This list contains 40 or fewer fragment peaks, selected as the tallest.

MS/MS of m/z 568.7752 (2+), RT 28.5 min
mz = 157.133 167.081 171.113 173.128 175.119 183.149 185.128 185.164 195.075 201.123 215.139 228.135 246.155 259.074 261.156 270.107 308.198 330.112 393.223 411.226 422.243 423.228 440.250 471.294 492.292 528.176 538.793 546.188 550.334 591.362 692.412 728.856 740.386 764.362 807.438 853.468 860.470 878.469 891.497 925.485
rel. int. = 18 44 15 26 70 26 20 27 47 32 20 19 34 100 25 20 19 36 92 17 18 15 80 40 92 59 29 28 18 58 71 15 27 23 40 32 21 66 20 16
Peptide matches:
1) [Gln->pyro-Glu]-QM[Oxidation]ADTVVFAR, probability 99%
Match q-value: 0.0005
Identified fragments: 259.07 -> b2, 492.29 -> y4, 393.22 -> y3, 692.41 -> y6, 175.12 -> y1, 878.47 -> y8, 528.18 -> b5-H2O, 591.36 -> y5, 807.44 -> y7, 330.11 -> b3, 246.16 -> y2, 201.12 -> internal TV, 546.19 -> b5, 173.13 -> internal TV-CO, 860.47 -> y8-H2O

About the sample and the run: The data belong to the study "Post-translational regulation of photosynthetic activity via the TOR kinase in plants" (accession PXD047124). Taxonomy: Nicotiana benthamiana. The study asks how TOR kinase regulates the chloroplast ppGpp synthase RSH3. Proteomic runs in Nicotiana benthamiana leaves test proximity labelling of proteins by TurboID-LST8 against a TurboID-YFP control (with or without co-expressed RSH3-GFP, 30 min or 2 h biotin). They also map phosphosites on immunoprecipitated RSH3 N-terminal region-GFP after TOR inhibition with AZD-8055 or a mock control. Conditions of this sample: material: leaf. Proteins were proteolysed with trypsin. Precursors were fragmented using HCD; instrument: Q Exactive.